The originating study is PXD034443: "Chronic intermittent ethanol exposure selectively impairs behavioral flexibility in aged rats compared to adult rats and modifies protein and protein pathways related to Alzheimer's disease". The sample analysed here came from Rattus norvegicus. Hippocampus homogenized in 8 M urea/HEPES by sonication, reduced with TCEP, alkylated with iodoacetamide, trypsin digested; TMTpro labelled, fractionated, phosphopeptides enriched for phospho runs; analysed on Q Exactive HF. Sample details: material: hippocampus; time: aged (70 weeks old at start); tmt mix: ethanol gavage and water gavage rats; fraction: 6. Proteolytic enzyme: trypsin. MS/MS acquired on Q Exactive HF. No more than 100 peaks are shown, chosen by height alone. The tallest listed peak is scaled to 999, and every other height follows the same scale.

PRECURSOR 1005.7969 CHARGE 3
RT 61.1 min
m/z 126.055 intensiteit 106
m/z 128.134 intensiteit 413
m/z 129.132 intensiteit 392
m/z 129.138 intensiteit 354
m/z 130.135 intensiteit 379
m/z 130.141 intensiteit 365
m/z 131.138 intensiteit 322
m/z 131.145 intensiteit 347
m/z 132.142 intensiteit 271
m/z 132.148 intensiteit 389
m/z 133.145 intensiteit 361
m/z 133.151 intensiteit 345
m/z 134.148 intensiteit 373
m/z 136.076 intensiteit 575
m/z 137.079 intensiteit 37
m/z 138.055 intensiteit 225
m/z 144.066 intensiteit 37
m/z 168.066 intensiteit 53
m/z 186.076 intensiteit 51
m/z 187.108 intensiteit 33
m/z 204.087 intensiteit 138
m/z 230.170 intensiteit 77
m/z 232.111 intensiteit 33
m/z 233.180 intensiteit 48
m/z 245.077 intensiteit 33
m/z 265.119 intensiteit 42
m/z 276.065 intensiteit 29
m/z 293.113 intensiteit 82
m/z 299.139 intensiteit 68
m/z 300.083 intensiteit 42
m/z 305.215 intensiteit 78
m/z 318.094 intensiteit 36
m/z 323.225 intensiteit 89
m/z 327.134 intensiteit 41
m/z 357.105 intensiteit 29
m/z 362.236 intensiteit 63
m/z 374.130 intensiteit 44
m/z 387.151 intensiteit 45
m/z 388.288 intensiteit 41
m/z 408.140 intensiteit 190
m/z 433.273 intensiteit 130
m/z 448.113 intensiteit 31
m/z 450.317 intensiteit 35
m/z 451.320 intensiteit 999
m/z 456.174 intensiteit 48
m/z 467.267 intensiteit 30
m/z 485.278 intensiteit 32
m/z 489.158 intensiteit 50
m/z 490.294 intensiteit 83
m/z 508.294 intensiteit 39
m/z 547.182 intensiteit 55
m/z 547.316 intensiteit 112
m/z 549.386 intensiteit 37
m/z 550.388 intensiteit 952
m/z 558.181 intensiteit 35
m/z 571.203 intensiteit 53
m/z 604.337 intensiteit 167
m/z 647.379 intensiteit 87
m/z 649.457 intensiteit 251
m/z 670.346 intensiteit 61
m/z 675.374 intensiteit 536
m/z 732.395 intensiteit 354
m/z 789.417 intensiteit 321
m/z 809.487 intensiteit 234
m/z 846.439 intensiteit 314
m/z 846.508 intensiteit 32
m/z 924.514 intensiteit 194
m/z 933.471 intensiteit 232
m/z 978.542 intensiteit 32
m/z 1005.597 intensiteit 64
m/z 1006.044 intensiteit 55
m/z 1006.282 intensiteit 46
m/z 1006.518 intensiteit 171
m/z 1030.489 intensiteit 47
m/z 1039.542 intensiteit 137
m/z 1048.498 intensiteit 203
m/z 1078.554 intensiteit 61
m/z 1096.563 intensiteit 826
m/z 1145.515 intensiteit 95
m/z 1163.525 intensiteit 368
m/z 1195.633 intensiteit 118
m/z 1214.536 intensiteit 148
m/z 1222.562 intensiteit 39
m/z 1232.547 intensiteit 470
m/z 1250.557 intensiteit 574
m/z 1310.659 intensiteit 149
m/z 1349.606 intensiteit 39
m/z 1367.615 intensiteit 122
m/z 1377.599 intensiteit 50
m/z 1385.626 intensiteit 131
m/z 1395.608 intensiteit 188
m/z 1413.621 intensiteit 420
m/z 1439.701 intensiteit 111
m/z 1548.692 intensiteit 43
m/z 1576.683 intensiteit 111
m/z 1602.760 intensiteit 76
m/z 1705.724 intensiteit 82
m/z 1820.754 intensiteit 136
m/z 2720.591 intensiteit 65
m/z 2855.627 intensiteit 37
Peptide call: (+304.21)-GAGGGAGGGSDDSYYEDVGDDC(+57.02)VVK(+304.21) - near certain, 99%
Calculated mass: 3014.3697 Da
Precursor error: -0.3 ppm
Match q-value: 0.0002
Order taken from the database: none
Assigned peaks:
* 128.134 = reporter
* 129.132 = reporter
* 129.138 = reporter
* 130.135 = reporter
* 130.141 = reporter
* 131.138 = reporter
* 131.145 = reporter
* 132.142 = reporter
* 132.148 = reporter
* 133.145 = reporter
* 133.151 = reporter
* 134.148 = reporter
* 136.076 = imm. Y
* 137.079 = imm. Y+i
* 245.077 = internal-ED
* 265.119 = internal-YE-CO
* 276.065 = internal-DC(+57.02)
* 293.113 = internal-YE
* 299.139 = internal-YY-CO
* 300.083 = internal-SDD-H2O
* 305.215 = tag ion
* 318.094 = internal-SDD
* 327.134 = internal-YY
* 362.236 = b1
* 387.151 = internal-DVGD
* 408.140 = internal-YED
* 433.273 = b2
* 448.113 = internal-GDDC(+57.02)
* 451.320 = y1
* 456.174 = internal-YYE
* 490.294 = b3
* 547.316 = b4
* 550.388 = y2
* 571.203 = internal-YYED
* 604.337 = b5
* 647.379 = a6
* 649.457 = y3
* 675.374 = b6
* 732.395 = b7
* 789.417 = b8
* 809.487 = y4
* 846.439 = b9
* 924.514 = y5
* 933.471 = b10
* 1030.489 = b11-H2O
* 1039.542 = y6
* 1048.498 = b11
* 1078.554 = y7-H2O
* 1096.563 = y7
* 1145.515 = b12-H2O
* 1163.525 = b12
* 1195.633 = y8
* 1222.562 = a13
* 1232.547 = b13-H2O
* 1250.557 = b13
* 1310.659 = y9
* 1385.626 = a14
* 1395.608 = b14-H2O
* 1413.621 = b14
* 1439.701 = y10
* 1548.692 = a15
* 1576.683 = b15
* 1602.760 = y11
* 1705.724 = b16
* 1820.754 = b17